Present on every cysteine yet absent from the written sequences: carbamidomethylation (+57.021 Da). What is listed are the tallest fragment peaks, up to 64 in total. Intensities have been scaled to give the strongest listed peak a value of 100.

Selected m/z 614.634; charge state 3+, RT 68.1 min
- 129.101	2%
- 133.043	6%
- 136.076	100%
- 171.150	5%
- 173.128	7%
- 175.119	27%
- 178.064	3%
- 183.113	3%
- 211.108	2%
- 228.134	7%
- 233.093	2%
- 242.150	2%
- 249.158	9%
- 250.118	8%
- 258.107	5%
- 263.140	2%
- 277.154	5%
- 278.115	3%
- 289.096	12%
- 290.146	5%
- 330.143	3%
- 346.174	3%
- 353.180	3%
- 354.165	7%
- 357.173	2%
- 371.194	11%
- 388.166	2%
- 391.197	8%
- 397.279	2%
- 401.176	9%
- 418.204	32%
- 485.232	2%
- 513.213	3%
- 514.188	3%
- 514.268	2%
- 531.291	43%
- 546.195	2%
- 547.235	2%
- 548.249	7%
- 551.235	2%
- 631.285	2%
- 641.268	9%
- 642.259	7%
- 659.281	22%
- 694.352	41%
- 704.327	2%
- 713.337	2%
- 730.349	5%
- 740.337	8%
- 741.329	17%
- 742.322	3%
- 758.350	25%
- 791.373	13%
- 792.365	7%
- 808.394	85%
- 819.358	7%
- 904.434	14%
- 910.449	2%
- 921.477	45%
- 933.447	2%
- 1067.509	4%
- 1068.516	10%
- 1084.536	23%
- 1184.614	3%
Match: QELCQVYLNYLQDR
Confidence: 99%
Alternatives: none in contention
PTMs: only the fixed ones; Elemental formula: C80H124N22O26S; Backbone bonds with an ion: 11 of 13; Protein match: Pre-mRNA-processing factor 39 (SMACR_04574, A0A8S9A5R6)
Explained peaks:
133.04 imm C(cam)
136.08 imm Y
175.12 y1
228.13 int QV
242.15 int LQ
249.16 int YL-CO
250.12 int NY-CO
258.11 b2
263.14 int VY
277.15 int YL
278.12 int NY
289.10 int CQ
290.15 y2
353.18 b3-H2O
354.17 b3-NH3
371.19 b3
388.17 int CQV
391.20 int QVY
401.18 y3-NH3
418.20 y3
513.21 b4-H2O
531.29 y4
631.29 a5
641.27 b5-H2O
642.26 b5-NH3
659.28 b5
694.35 y5
740.34 b6-H2O
741.33 b6-NH3
758.35 b6
791.37 y6-NH3
808.39 y6
921.48 y7
1067.51 y8-NH3
1084.54 y8

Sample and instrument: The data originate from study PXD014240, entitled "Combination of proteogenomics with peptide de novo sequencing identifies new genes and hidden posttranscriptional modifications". This sample is of Sordaria macrospora origin. Experimental condition: strain: R19027 (wild type); genotype: wild type; genome: PRJNA391581; material: mycelium; time: 7 days; medium: BMM liquid medium; method: trypsin digestion, pH 8. Peptides were generated by digestion with trypsin.